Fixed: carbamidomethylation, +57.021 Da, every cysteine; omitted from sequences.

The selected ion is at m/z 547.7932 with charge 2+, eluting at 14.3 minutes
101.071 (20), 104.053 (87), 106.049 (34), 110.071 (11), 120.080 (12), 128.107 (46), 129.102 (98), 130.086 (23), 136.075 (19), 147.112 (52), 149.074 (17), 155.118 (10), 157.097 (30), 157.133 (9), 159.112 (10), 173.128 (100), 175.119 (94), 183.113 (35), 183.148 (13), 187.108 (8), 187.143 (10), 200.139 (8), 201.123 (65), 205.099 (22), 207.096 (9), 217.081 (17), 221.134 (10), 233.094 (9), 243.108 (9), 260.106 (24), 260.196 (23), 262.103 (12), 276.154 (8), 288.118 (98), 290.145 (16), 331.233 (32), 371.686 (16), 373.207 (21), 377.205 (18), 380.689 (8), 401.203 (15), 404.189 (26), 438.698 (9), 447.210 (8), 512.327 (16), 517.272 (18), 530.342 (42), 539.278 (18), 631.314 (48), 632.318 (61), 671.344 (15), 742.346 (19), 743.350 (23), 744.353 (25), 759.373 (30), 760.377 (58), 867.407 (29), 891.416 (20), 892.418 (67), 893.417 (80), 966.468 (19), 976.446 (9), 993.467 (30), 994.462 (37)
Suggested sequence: KVEDFVTEK, 0.90
Modified residues: none; Formula: C49H79N11O17; Error: +5.8 ppm; Share of listed intensity explained: 15%; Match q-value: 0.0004; Neutral mass: 1093.572 Da; Order not fixed by the main ion series: E3-V6
Annotation:
129.102	y1-H2O
147.112	y1
867.407	y7
130.086	y1-NH3
966.468	y8
377.205	y3
539.278	precursor-NH3++
120.080	Imm-F
276.154	y2

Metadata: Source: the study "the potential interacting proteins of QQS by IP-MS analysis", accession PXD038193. This sample is of Arabidopsis thaliana origin. The proteins were cleaved with trypsin. Acquisition details: instrument LTQ, fragmentation HCD.